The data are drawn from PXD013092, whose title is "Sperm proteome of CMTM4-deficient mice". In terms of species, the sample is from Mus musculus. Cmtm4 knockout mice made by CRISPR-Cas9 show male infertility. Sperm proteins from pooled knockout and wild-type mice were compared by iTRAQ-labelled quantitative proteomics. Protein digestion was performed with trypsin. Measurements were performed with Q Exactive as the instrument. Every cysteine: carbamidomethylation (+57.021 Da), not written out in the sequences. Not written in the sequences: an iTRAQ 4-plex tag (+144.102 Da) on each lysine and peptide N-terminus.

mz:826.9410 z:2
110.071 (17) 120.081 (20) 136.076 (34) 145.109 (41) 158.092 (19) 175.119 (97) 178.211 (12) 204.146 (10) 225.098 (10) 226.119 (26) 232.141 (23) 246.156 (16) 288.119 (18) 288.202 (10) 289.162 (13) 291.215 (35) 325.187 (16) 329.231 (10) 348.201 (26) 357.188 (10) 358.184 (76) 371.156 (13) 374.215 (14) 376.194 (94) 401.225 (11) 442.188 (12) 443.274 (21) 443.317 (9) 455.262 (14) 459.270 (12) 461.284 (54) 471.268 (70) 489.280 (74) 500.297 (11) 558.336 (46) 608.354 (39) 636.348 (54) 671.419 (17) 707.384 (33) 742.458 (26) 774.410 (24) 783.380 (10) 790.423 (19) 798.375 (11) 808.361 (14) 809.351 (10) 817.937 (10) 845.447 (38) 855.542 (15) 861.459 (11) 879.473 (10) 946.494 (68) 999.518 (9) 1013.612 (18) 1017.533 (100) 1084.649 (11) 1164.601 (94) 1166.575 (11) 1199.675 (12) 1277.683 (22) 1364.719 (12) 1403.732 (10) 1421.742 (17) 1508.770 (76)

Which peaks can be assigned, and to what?
ion	m/z
y1	175.119
y2	246.156
y3	374.215
y5	558.336
y7	774.410
y8	845.447
y9	946.494
y10	1017.533
y11	1164.601
y12	1277.683
y13	1364.719
y14	1421.742
b1	232.141
b2	289.162
b3	376.194
b4	489.280
b5	636.348
b6	707.384
b8	879.473
b11	1166.575
y1-NH3	158.092
y3-NH3	357.188
y10-H2O	999.518
y14-H2O	1403.732
b3-H2O	358.184
b4-H2O	471.268
b7-H2O	790.423
b8-H2O	861.459
a1	204.146
a3	348.201
a4	461.284
a5	608.354
precursor-H2O++	817.937
internal-ASE	288.119
immonium F	120.081
cleaved tag	145.109

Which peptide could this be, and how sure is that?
{"SGSLFATASEALQAR": 0.99}

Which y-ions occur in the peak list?
y1, y2, y3, y5, y7, y8, y9, y10, y11, y12, y13 and y14.